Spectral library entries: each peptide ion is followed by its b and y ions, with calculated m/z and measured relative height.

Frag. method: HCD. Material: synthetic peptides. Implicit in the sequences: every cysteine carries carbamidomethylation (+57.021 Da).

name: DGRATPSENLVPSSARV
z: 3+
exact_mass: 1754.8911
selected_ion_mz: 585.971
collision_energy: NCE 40
|mass|I(rel) %|ion|
|---|---|---|
|118.086|1|y1|
|274.187|1|y2|
|299.651|2|b6 2+|
|308.674|10|y6 2+|
|329.157|2|b3|
|343.167|3|b7 2+|
|345.224|1|y3|
|400.194|2|b4|
|407.688|2|b8 2+|
|432.257|6|y4|
|464.710|3|b9 2+|
|501.242|16|b5|
|519.289|18|y5|
|521.252|5|b10 2+|
|616.341|100|y6|
|685.326|7|b7|
|715.410|9|y7|
|814.369|22|b8|
|828.494|1|y8|
|928.412|38|b9|
|942.537|1|y9|
|1041.496|7|b10|
|1140.564|1|b11|

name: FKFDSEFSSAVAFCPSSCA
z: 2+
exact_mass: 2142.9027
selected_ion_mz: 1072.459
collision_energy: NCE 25
|mass|I(rel) %|ion|
|---|---|---|
|250.086|14|y2|
|337.118|10|y3|
|521.202|100|y5|
|681.233|63|y6|
|754.341|5|b6|
|828.302|14|y7|
|899.339|35|y8|
|901.409|6|b7|
|998.407|11|y9|
|1146.510|10|b10|
|1245.579|41|b11|
|1316.616|17|b12|
|1463.684|21|b13|
|1623.715|23|b14|

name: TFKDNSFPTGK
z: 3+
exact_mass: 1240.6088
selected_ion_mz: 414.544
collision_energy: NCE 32
|mass|I(rel) %|ion|
|---|---|---|
|147.113|20|y1|
|201.621|19|y4 2+|
|204.134|51|y2|
|249.123|6|b2|
|305.182|46|y3|
|347.164|2|b6 2+|
|377.218|1|b3|
|402.235|100|y4|
|492.245|4|b4|
|497.254|5|y9 2+|
|548.259|2|b10 2+|
|549.303|6|y5|
|570.788|1|y10 2+|
|606.288|4|b5|
|636.335|2|y6|
|693.320|15|b6|
|750.378|1|y7|
|865.405|6|y8|

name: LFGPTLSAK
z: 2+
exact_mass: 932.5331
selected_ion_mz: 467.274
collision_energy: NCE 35
|mass|I(rel) %|ion|
|---|---|---|
|147.113|18|y1|
|218.150|3|y2|
|261.160|16|b2|
|305.182|21|y3|
|308.687|10|y6 2+|
|318.181|4|b3|
|410.732|2|y8 2+|
|418.266|12|y4|
|519.314|6|y5|
|616.366|18|y6|
|673.388|100|y7|
|787.435|2|b8|
|820.456|30|y8|

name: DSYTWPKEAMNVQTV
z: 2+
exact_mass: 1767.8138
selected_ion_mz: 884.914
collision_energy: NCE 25
|mass|I(rel) %|ion|
|---|---|---|
|118.086|19|y1|
|219.134|85|y2|
|347.193|70|y3|
|366.130|20|b3|
|467.177|59|b4|
|653.257|41|b5|
|662.287|67|b11 2+|
|711.822|69|b12 2+|
|775.851|39|b13 2+|
|826.375|100|b14 2+|
|1078.484|18|b9|
|1116.572|99|y10|
|1209.525|28|b10|
|1323.567|30|b11|
|1422.636|40|b12|

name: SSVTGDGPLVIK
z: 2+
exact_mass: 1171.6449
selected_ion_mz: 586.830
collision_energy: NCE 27
|mass|I(rel) %|ion|
|---|---|---|
|147.113|10|y1|
|175.071|17|b2|
|260.197|25|y2|
|274.140|14|b3|
|359.265|5|y3|
|375.187|21|b4|
|432.209|2|b5|
|450.263|9|y9 2+|
|472.349|1|y4|
|499.798|10|y10 2+|
|543.314|1|y11 2+|
|547.236|2|b6|
|569.402|4|y5|
|604.257|1|b7|
|626.424|25|y6|
|741.451|15|y7|
|798.472|70|y8|
|814.394|1|b9|
|899.520|100|y9|
|913.463|3|b10|
|998.588|10|y10|
|1026.547|1|b11|
|1085.620|1|y11|